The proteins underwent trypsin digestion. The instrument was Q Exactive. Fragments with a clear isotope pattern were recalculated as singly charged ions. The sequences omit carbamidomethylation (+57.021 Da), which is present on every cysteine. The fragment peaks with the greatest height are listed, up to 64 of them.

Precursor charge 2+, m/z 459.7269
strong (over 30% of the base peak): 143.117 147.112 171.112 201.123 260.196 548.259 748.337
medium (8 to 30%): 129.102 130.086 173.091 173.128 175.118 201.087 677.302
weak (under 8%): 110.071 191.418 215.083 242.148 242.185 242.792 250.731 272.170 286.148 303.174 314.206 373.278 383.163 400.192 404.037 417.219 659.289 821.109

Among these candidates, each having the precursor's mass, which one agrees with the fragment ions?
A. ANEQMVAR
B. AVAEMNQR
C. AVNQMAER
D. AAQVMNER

Candidate B.

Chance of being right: 0.99
Explained peaks: 175.118 -> y1 +R, 303.174 -> y2 +Q, 417.219 -> y3 +N, 548.259 -> y4 +M, 677.302 -> y5 +E, 748.337 -> y6 +A, 171.112 -> b2 +AV, 242.148 -> b3 +A, 286.148 -> y2-NH3, 400.192 -> y3-NH3, 659.289 -> y5-H2O, 143.117 -> a2, 173.091 -> int. AE-CO, 201.087 -> int. AE